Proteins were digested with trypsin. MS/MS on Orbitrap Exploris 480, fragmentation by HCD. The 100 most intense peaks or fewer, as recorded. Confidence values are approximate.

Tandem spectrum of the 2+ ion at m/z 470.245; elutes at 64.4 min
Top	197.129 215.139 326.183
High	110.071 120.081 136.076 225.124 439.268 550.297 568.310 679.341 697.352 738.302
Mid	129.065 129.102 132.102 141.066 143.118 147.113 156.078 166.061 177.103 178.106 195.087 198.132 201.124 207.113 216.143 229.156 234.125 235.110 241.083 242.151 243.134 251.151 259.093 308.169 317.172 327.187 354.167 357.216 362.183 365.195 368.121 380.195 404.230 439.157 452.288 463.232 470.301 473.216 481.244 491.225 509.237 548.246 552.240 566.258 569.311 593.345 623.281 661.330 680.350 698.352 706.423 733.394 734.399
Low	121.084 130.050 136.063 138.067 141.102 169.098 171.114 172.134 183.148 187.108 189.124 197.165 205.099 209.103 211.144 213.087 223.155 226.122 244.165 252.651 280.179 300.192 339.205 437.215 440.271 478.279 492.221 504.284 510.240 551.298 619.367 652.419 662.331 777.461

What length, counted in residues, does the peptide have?
8 amino acid residues.

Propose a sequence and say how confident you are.
#1 ELEEIHGI: very high, 99%

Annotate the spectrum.
326.183 is y3 | 215.139 is a2 | 110.071 is immonium H | 697.352 is y6 | 679.341 is y6-H2O | 439.268 is y4 | 568.310 is y5 | 225.124 is b2-H2O | 550.297 is y5-H2O | 243.134 is b2 | 509.237 is int(EEIH) | 380.195 is int(EIH) | 698.352 is y6 isotope | 327.187 is y3 isotope | 132.102 is y1 | 362.183 is int(EIH-H2O) | 680.350 is y6-H2O isotope | 569.311 is y5 isotope | 354.167 is b3-H2O | 216.143 is a2 isotope | 189.124 is y2 | 510.240 is int(EEIH) isotope | 440.271 is y4 isotope | 551.298 is y5-H2O isotope | 437.215 is int(EIHG) | 171.114 is y2-H2O

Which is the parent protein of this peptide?
Transaldolase (taldo1, Q6P6Y0), residues 155 to 162.

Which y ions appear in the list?
y1, y2, y3, y4, y5 and y6.